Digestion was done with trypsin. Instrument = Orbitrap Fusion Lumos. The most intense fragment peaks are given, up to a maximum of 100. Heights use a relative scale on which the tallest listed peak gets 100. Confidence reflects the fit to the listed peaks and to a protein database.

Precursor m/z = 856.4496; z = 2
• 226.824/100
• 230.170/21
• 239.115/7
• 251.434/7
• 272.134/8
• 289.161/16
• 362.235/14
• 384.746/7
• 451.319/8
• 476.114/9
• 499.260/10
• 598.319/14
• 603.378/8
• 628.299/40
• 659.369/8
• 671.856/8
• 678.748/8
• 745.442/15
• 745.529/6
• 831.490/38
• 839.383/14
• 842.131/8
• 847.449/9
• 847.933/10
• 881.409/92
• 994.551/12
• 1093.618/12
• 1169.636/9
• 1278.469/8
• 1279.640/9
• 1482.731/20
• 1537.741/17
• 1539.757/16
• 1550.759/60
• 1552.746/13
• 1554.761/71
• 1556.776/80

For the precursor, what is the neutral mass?
M = (m/z − 1.00728) × 2 = 1710.885 Da.

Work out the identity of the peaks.
289.16: y2+ | 881.41: y7+ | 362.24: b1+ | 603.38: b4+ | 831.49: b6+ | 994.55: b7+ | 1093.62: b8+ | 272.13: y2-NH3+ | 847.45: parent-H2O++ | 847.93: parent-NH3++

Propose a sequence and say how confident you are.
(+304.21)-GAGLLDYVNSENR - 99%

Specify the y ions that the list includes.
y2 and y7.